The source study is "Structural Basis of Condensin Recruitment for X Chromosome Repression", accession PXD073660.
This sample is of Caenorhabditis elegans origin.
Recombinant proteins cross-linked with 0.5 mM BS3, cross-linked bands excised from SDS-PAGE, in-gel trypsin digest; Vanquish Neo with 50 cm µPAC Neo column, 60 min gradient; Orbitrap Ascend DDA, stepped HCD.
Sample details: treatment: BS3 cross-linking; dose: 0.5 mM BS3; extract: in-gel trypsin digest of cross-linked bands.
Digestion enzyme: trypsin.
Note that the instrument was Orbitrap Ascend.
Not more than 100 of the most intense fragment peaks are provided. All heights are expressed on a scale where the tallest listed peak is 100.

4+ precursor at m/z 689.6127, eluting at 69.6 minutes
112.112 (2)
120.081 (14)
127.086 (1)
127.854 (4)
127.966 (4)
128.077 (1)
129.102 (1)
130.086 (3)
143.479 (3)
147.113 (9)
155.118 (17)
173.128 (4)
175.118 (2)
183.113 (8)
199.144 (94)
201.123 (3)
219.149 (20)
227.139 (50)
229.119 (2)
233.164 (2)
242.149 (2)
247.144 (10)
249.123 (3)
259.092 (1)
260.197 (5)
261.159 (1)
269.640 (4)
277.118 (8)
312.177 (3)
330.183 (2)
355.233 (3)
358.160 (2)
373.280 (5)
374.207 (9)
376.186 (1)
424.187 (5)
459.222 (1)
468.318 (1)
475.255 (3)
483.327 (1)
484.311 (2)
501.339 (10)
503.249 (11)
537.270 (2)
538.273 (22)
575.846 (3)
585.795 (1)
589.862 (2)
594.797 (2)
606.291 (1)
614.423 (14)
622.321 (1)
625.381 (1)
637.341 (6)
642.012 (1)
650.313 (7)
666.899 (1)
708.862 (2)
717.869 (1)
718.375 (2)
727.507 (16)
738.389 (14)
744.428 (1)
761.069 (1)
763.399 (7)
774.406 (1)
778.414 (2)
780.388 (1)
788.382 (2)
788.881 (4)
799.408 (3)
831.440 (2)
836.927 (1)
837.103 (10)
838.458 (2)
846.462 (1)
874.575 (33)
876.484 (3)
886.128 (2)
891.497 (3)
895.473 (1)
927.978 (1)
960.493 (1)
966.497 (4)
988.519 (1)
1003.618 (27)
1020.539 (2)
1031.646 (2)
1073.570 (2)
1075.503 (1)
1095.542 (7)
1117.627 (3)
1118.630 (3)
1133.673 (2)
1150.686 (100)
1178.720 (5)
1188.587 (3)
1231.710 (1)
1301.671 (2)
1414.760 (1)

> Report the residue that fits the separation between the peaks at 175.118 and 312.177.
Difference 137.059, in line with histidine (H) (residue mass 137.059).

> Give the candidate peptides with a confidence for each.
* VFLDEIDVRLSM[Oxidation]IIEEVTVPEHR (0.99)

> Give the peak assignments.
| m/z | ion |
|---|---|
| 120.081 | F immonium |
| 175.118 | y(1)+ |
| 219.149 | a(2)+ |
| 247.144 | b(2)+ |
| 269.640 | y(4)++ |
| 312.177 | y(2)+ |
| 475.255 | b(4)+ |
| 538.273 | y(4)+ |
| 637.341 | y(5)+ |
| 642.012 | y(16)+++ |
| 708.862 | b(12)-H2O++ |
| 717.869 | b(12)++ |
| 718.375 | b(12)++ isotope |
| 738.389 | y(6)+ |
| 761.069 | y(19)+++ |
| 774.406 | b(13)++ |
| 799.408 | y(20)+++ |
| 837.103 | y(21)+++ |
| 886.128 | y(22)+++ |
| 895.473 | b(15)++ |
| 966.497 | y(8)+ |
| 1095.542 | y(9)+ |

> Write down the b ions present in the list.
b2, b4, b12, b13 and b15.

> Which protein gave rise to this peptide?
Condensin complex subunit capg-1 (capg-1, G5EFJ4), residues 131 to 153.

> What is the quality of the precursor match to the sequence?
Against the calculated m/z of 689.6138, the error is -1.6 ppm.